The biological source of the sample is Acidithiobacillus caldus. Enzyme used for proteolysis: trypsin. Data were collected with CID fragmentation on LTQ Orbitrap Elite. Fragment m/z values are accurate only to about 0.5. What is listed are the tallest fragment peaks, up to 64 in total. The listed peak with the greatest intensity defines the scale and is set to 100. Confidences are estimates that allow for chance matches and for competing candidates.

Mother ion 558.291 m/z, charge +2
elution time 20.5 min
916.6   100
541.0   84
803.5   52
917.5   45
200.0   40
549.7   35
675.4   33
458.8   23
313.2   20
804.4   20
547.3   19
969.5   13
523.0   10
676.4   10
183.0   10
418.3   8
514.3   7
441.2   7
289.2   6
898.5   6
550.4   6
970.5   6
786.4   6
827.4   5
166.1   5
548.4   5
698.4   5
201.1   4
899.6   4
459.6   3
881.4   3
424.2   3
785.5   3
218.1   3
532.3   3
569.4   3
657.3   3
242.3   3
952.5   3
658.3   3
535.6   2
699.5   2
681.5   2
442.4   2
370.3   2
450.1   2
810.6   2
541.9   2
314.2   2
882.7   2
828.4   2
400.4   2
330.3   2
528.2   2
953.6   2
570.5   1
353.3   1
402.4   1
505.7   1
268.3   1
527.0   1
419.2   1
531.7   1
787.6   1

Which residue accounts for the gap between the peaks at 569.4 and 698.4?
The distance between the peaks is 129.0, which fits the residue mass of glutamate (E), 129.0.

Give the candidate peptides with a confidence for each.
AQLQQEEAAK (very strong)

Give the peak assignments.
b2-NH3 = 183.0, b2 = 200.0, y2 = 218.1, y3 = 289.2, b3 = 313.2, y4 = 418.3, y4 13C = 419.2, b4-NH3 = 424.2, b4 = 441.2, b4 13C = 442.4, y8++ = 458.8, y9++ = 523.0, y5 = 547.3, y5 13C = 548.4, prec-H2O++ = 549.7, b5 = 569.4, b5 13C = 570.5, y6-H2O = 657.3, y6 = 675.4, y6 13C = 676.4, b6 = 698.4, b6 13C = 699.5, y7-H2O = 785.5, y7-NH3 = 786.4, y7-NH3 13C = 787.6, y7 = 803.5, y7 13C = 804.4, b7 = 827.4, b7 13C = 828.4, b8-NH3 = 881.4, y8 = 916.6, y8 13C = 917.5, b9-NH3 = 952.5, b9-NH3 13C = 953.6, b9 = 969.5, b9 13C = 970.5